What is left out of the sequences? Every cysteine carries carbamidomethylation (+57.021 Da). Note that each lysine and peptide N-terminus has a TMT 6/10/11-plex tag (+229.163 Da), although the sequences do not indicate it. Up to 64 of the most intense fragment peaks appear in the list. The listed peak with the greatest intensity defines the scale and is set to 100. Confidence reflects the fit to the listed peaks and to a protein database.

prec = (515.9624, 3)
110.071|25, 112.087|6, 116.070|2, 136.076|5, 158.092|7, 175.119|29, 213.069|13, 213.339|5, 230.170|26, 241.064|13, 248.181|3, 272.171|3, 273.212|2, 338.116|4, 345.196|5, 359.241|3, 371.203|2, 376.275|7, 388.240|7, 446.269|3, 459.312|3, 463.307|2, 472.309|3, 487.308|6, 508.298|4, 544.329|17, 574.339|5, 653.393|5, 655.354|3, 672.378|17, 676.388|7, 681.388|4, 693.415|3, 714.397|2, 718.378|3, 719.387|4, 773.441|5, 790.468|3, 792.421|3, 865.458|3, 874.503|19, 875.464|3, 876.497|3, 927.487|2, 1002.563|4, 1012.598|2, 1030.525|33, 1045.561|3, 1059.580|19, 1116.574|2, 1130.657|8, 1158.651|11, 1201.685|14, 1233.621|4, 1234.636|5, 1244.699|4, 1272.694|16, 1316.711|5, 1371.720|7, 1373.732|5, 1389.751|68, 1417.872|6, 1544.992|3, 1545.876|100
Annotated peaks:
  175.119 y1
  672.378 y6
  1201.685 y9
  345.196 b1
  874.503 b4
  1002.563 b5
  1059.580 b6
  1158.651 b7
  1272.694 b8
  158.092 y1-NH3
  371.203 y3-NH3
  655.354 y6-NH3
  1130.657 a7
  1244.699 a8
  773.441 parent(2+)
  1545.876 parent
  112.087 imm. R-NH3
  230.170 intact tag
Putative peptide: DGKDQGVNVR 99%
Chemical formula: C59[13C]8H114N18[15N]2O21
Calculated mass: 1544.8676 Da
Matched intensity: 48%
Bonds covered: 7 of 9
Residues the ladder does not order: G2-D4

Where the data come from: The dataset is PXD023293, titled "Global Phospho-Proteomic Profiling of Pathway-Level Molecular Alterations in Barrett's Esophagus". Derived from Homo sapiens. Experimental condition: material: esophageal biopsy; multiplexed: Barrett's esophagus, paired adjacent normal and non-Barrett's control biopsies. The digestion used trypsin. Instrument of acquisition: Q Exactive HF-X. Fragments with a clear isotope pattern were recalculated as singly charged ions.